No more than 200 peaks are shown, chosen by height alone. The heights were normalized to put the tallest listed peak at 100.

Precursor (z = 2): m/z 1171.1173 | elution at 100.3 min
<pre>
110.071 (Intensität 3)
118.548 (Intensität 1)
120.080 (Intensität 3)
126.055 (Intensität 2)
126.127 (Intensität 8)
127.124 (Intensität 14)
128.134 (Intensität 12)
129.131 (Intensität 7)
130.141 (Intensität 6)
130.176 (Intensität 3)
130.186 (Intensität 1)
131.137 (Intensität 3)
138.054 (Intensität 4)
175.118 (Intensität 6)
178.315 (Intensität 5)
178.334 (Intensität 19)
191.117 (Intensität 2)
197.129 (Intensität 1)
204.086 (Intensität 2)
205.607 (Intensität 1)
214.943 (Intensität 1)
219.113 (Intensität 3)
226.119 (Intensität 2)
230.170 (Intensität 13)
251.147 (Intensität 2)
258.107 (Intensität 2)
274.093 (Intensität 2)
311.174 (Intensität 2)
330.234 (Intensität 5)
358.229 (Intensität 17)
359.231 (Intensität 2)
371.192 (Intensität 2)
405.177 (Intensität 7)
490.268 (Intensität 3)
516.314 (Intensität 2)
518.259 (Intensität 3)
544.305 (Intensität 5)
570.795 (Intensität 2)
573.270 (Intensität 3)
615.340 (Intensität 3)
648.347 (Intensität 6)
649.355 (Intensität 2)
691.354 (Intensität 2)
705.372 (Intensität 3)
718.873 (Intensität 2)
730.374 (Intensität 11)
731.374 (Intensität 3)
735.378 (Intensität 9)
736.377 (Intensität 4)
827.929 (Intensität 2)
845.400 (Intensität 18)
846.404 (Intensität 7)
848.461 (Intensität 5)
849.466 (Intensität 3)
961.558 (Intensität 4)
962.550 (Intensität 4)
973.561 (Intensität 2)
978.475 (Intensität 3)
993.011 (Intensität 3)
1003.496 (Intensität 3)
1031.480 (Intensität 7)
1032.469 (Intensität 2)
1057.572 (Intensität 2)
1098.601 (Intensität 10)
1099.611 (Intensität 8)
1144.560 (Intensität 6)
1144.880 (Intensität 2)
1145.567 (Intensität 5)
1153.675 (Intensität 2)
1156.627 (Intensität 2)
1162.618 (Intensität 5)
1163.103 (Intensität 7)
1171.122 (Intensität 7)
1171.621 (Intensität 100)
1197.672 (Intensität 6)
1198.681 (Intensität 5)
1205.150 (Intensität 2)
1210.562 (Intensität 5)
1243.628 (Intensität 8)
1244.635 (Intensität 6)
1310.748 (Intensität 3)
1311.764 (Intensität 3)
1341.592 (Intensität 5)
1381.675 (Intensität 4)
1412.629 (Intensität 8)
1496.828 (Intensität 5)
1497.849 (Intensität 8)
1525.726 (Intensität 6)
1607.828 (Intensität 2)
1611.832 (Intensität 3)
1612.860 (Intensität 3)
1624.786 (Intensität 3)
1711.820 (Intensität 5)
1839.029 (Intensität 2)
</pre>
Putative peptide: (tmt)-QWADDWLVHLISPNVYR 0.99
Monoisotopic mass: 2340.2218 Da
Error: -0.7 ppm
Backbone bonds with an ion: 13 of 16
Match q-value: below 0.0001
Protein match: Prostaglandin E synthase 2 (PTGES2, Q9H7Z7)
Organism: Homo sapiens
Stretches of unproven order: P13-Y16
Marked peaks: 110.071 (imm H), 126.127 (reporter), 127.124 (reporter), 128.134 (reporter), 129.131 (reporter), 130.141 (reporter), 131.137 (reporter), 175.118 (y1), 230.170 (intact tag), 330.234 (a1), 358.229 (b1), 359.231 (b1+i), 516.314 (a2), 544.305 (b2), 615.340 (b3), 648.347 (y5), 649.355 (y5+i), 730.374 (b4), 731.374 (b4+i), 735.378 (y6), 736.377 (y6+i), 845.400 (b5), 846.404 (b5+i), 848.461 (y7), 849.466 (y7+i), 961.558 (y8), 1031.480 (b6), 1098.601 (y9), 1099.611 (y9+i), 1144.560 (b7), 1145.567 (b7+i), 1162.618 (parent-NH3^2), 1171.122 (parent^2), 1197.672 (y10), 1198.681 (y10+i), 1243.628 (b8), 1244.635 (b8+i), 1310.748 (y11), 1496.828 (y12)

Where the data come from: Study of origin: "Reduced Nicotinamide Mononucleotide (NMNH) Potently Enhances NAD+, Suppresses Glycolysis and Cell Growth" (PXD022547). The sample under study is from Homo sapiens. Sample conditions: material: cultured cells. The protein sample was treated with trypsin for digestion. Data were collected with HCD fragmentation on Orbitrap Fusion Lumos.